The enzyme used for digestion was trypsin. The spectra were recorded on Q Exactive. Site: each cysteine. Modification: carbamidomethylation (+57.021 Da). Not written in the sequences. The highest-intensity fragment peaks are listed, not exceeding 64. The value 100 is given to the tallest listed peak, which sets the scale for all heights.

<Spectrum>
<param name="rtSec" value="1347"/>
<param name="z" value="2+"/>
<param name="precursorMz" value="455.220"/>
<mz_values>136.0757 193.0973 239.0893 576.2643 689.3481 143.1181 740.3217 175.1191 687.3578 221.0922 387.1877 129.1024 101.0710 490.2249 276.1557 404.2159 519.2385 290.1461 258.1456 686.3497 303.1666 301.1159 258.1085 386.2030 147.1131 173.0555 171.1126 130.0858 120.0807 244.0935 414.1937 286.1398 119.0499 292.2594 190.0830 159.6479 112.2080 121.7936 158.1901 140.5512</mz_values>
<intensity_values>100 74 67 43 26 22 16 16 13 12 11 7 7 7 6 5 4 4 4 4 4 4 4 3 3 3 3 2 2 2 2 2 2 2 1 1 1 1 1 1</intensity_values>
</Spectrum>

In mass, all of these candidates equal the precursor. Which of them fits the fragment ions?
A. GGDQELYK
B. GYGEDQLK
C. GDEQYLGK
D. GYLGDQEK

Option D: GYLGDQEK. The b and y ion matches total 1 for A, 3 for B, 2 for C and 7 for D.

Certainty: very strong, 99%
Explained peaks: 136.08 [immonium Y], 193.10 [a2], 576.26 [y5], 689.35 [y6], 143.12 [int LG-28], 221.09 [b2], 387.19 [y3-17], 129.10 [y1-18], 101.07 [immonium Q], 276.16 [y2], 404.22 [y3], 519.24 [y4], 258.15 [y2-18], 301.12 [int GDQ], 258.11 [int QE], 386.20 [y3-18], 147.11 [y1], 173.06 [int GD], 171.11 [int LG], 130.09 [y1-17], 244.09 [int DQ], 286.14 [int LGD]